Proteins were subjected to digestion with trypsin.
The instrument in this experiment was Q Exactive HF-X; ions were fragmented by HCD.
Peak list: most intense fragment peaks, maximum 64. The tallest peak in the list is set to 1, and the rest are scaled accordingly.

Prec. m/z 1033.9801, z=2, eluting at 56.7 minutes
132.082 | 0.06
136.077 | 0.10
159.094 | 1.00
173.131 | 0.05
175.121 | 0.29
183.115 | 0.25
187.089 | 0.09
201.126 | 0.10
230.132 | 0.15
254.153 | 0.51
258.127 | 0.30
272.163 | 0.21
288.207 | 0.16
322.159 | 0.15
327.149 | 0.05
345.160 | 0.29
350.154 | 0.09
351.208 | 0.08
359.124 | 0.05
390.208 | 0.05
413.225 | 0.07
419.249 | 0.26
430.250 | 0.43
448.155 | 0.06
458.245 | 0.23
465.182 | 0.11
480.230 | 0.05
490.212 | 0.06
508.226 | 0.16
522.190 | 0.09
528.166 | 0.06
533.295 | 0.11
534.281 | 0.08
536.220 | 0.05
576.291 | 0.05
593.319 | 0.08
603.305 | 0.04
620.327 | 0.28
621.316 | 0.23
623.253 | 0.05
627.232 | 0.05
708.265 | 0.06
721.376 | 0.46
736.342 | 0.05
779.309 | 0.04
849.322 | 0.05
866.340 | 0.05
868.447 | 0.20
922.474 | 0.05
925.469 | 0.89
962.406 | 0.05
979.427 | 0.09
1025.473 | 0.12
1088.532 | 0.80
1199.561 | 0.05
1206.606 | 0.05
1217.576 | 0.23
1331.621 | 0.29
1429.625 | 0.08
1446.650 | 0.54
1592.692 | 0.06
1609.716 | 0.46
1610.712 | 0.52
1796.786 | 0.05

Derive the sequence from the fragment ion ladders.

The 2+ precursor ion, m/z 1033.9801, has neutral mass 2065.946 Da.

The y ladder begins at 19.018 (water plus a proton) and is read from the C-terminus:
y1 175.121: +156.103 = R
y2 288.207: +113.086 = L/I
y3 419.249: +131.042 = M
y4 533.295: +114.046 = N
y5 620.327: +87.032 = S
y6 721.376: +101.049 = T
y7 868.447: +147.071 = F
y8 925.469: +57.022 = G
y9 1088.532: +163.063 = Y
y10 1217.576: +129.044 = E
y11 1331.621: +114.045 = N
y12 1446.650: +115.029 = D
y13 1609.716: +163.066 = Y
Last y -> MH+ (whole peptide): 457.24 = residues not identified by this step

The b ions, taken from the N-terminus, build up from a proton (1.007):
b2 201.126: +200.119 = a gap (could be L/I + S, or T + V, in either order)
b3 272.163: +71.037 = A
b4 458.245: +186.082 = W
b5 621.316: +163.071 = Y
b6 736.342: +115.026 = D
b8 979.427: +243.085 = a gap (could be D + Q, or E + N, or G + W, in either order)

From these steps alone: (200.119 Da)AWYDNEYGFTSNMLR. Any L could be I.

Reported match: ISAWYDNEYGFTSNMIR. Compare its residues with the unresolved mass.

IS accounts for the 200.119 gap (calc. 200.116).
Total: 2065.920 Da calculated, 2065.946 Da from the precursor.

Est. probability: 99%
Labelled peaks:
136.077  immonium Y
159.094  immonium W
173.131  a_2
175.121  y_1
183.115  b_2-H2O
201.126  b_2
230.132  int AW-CO
254.153  b_3-H2O
258.127  int AW
272.163  b_3
288.207  y_2
322.159  int WY-CO
327.149  int SAW-H2O
345.160  int SAW
350.154  int WY
359.124  int DNE
419.249  y_3
430.250  a_4
458.245  b_4
465.182  int WYD
508.226  int SAWY
522.190  int YDNE
533.295  y_4
536.220  int AWYD
593.319  a_5
603.305  b_5-H2O
620.327  y_5
621.316  b_5
721.376  y_6
736.342  b_6
868.447  y_7
925.469  y_8
962.406  b_8-NH3
979.427  b_8
1025.473  prec-NH3++
1088.532  y_9
1199.561  y_10-H2O
1217.576  y_10
1331.621  y_11
1429.625  b_12-H2O
1446.650  y_12
1592.692  y_13-NH3
1609.716  y_13
1610.712  y_13 13C